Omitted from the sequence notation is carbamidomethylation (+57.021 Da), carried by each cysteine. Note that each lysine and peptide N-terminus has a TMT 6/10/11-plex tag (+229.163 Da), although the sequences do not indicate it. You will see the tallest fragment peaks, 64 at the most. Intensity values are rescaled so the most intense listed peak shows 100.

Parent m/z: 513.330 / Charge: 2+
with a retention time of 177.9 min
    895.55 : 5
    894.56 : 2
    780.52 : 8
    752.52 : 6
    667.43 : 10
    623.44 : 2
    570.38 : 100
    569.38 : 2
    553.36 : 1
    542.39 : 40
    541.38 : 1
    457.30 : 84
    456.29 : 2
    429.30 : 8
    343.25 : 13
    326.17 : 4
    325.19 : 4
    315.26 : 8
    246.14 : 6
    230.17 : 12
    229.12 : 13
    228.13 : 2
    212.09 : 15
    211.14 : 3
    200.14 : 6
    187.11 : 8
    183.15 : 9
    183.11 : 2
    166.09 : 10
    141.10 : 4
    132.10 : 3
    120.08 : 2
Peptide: LNLPINI
Estimated confidence: 99%
Not ruled out: nothing close
Modified residues: only the fixed ones
Molecular formula: C45[13C]4H85N10[15N]O12
Monoisotopic mass: 1024.6484 Da
Matched intensity: 84%
Bonds covered: 6 of 6
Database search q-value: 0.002
From protein: Cytosol aminopeptidase (LAP3, P28838)
Residues: 322-328
Organism: Homo sapiens
Residues whose order the peaks leave open: none
Fragment ions:
132.10,y1
246.14,y2
343.25,b1
457.30,b2
570.38,b3
667.43,b4
780.52,b5
894.56,b6
228.13,y2-18
229.12,y2-17
553.36,b3-17
315.26,a1
429.30,a2
542.39,a3
752.52,a5
183.15,LP-28 internal
211.14,LP internal
325.19,NLP internal
230.17,intact tag

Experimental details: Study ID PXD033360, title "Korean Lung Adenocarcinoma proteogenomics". The material is from Homo sapiens. Recorded for this sample: material: lung tissue; clinical group: never-smoker lung adenocarcinoma without EGFR or ALK alteration; extract: tryptic peptides, high-pH reversed-phase fraction, global proteome; fraction: 21. Proteins were digested with trypsin. The mass spectrometer used was Q Exactive, with HCD as the fragmentation method.